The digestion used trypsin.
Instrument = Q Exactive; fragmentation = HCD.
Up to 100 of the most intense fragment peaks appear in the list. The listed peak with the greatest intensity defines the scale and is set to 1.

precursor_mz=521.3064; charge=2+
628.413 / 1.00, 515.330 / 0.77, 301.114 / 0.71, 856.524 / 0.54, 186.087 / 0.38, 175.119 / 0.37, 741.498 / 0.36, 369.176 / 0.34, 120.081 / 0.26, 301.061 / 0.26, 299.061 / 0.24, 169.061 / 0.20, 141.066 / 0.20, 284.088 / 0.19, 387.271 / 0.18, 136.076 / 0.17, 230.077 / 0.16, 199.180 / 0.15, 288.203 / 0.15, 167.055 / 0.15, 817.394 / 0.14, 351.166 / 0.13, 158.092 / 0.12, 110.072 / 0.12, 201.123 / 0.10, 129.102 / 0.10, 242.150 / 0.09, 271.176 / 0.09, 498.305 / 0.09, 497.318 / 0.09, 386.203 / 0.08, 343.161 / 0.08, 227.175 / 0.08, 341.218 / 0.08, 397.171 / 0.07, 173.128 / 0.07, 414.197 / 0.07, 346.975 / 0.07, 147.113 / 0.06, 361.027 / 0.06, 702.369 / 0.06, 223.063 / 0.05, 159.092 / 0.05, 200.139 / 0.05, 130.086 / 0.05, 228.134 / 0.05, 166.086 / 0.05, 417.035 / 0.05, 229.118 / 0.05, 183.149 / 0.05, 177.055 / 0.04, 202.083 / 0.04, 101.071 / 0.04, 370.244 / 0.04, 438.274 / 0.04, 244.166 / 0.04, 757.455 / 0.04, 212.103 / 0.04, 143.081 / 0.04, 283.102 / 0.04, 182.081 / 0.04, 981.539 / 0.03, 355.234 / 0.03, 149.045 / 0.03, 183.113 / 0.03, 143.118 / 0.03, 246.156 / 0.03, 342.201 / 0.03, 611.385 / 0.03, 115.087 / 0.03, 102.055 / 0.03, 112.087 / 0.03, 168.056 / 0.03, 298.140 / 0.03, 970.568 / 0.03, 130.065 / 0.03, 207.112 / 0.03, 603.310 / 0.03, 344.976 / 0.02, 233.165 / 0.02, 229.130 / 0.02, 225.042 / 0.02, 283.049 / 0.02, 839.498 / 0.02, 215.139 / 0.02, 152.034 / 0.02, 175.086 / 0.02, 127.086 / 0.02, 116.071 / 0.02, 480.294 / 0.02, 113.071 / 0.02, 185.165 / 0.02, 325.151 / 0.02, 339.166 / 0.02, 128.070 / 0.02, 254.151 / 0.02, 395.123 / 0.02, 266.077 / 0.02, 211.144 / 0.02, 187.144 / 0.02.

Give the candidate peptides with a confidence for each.
ANDLIQVLR, firm, 99%

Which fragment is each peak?
y1 (175.12), y2 (288.20), y3 (387.27), y4 (515.33), y5 (628.41), y6 (741.50), y7 (856.52), y8 (970.57), b2 (186.09), b3 (301.11), b4 (414.20), y2-NH3 (271.18), y3-NH3 (370.24), y4-H2O (497.32), y4-NH3 (498.31), y5-NH3 (611.39), y7-NH3 (839.50), b2-NH3 (169.06), b3-H2O (283.10), b3-NH3 (284.09), b4-NH3 (397.17), a2 (158.09), a4 (386.20), internal LI-CO (199.18), internal QV-CO (200.14), internal DL-CO (201.12), internal ND-CO (202.08), internal LI (227.18), internal QV (228.13), internal DL (229.12), internal ND (230.08), internal IQ (242.15), internal IQV (341.22), internal DLI (342.20), internal NDL (343.16), internal LIQ (355.23), imm. Q (101.07), imm. R-NH3 (112.09)

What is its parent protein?
RNA helicase (DmRH5, Q8MZI3), residues 516 to 524.

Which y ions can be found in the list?
y1, y2, y3, y4, y5, y6, y7 and y8.

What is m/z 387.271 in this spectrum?
The ion at m/z 387.271 is y3, corresponding to the last 3 residues (VLR), charge 1+.